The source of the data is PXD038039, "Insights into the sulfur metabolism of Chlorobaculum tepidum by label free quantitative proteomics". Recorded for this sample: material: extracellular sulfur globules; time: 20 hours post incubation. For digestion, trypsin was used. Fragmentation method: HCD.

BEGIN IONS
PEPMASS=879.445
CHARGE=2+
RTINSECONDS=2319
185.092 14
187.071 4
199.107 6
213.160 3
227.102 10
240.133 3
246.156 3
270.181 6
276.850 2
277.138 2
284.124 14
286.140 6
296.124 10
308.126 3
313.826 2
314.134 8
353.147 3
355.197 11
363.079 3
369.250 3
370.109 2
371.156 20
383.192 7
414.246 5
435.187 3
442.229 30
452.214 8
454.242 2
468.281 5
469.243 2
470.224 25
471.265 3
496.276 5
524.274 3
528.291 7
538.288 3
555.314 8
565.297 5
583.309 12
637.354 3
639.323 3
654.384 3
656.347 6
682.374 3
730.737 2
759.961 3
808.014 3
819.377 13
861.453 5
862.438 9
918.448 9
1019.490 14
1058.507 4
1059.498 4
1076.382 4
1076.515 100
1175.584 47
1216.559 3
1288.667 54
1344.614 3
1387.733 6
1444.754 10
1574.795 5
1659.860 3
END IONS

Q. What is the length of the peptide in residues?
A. 18 residues.

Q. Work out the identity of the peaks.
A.
mz,ion
246.156,y2
414.246,y4
471.265,y5
528.291,y6
656.347,y7
819.377,y8
918.448,y9
1019.490,y10
1076.515,y11
1175.584,y12
1288.667,y13
1387.733,y14
1444.754,y15
185.092,b2
314.134,b3
371.156,b4
470.224,b5
583.309,b6
682.374,b7
454.242,y5-NH3
639.323,y7-NH3
1058.507,y11-H2O
296.124,b3-H2O
353.147,b4-H2O
452.214,b5-H2O
565.297,b6-H2O
286.140,a3
442.229,a5
555.314,a6
654.384,a7
187.071,internal-EG
199.107,internal-PE-CO
213.160,internal-VL
227.102,internal-PE
240.133,internal-PAA
270.181,internal-GVL
284.124,internal-PEG
369.250,internal-GVLV
383.192,internal-PEGV
496.276,internal-PEGVL

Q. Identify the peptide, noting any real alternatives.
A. SPEGVLVGTVM(+31.99)QGGPAAR (90%)

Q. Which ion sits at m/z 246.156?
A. Assignment for m/z 246.156: y2, i.e. the last 2 residues (AR), charge 1+.

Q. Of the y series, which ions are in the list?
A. y2, y4, y5, y6, y7, y8, y9, y10, y11, y12, y13, y14 and y15.

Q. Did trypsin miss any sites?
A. Zero missed sites.

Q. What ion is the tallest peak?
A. m/z 1076.515 is assigned as y11, that is, the last 11 residues (GTVMQGGPAAR), charge 1+.